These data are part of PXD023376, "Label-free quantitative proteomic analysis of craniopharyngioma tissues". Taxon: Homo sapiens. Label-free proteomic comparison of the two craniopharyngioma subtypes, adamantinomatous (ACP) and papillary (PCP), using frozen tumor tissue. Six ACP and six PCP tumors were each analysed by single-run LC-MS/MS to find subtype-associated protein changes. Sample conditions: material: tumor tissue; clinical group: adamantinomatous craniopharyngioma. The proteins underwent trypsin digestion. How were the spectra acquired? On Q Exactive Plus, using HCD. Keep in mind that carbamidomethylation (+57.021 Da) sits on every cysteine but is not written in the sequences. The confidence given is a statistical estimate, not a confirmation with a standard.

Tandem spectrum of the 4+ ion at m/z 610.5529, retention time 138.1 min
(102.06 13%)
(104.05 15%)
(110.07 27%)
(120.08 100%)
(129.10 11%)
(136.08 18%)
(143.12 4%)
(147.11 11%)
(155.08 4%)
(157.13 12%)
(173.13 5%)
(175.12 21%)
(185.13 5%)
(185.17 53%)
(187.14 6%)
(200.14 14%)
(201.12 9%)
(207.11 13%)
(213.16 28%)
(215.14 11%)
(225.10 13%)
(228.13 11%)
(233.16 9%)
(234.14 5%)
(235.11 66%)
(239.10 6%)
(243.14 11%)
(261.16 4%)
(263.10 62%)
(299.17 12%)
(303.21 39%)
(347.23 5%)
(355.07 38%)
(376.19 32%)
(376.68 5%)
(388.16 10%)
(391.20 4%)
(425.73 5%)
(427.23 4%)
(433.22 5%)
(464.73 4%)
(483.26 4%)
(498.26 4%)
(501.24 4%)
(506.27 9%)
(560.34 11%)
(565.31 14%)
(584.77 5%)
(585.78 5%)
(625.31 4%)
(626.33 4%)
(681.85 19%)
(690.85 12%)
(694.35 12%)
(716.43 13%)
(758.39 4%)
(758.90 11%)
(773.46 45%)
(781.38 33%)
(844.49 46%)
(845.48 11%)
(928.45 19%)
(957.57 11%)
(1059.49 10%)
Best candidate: VLSHYIHNLSSEMFSEFDKR
Conf.: confident
Mods: none; Formula: C109H163N29O33S; Precursor error: +5.6 ppm; Cleavages seen: 10 of 19; Protein: Prolactin (PRL, P01236); Residues: 52-71; Taxon: Homo sapiens; Neutral mass: 2438.182 Da; Peptide ends: one end was not made by the enzyme; Order taken from the database: V1-L2, S3-H7, N8-S11, F17-D18
Peak assignments: 175.12: y1+; 303.21: y2+; 565.31: y4+; 694.35: y5+; 781.38: y6+; 391.20: y6++; 928.45: y7+; 464.73: y7++; 1059.49: y8+; 213.16: b2+; 425.73: b7++; 626.33: b11++; 690.85: b12++; 681.85: b12-H2O++; 185.17: a2+; 173.13: internal LS-CO; 200.14: internal NL-CO; 201.12: internal LS; 207.11: internal FS-CO; 225.10: internal SH; 228.13: internal NL; 235.11: internal FS; 263.10: internal FD; 388.16: internal SHY; 102.06: imm E; 104.05: imm M; 110.07: imm H; 120.08: imm F; 136.08: imm Y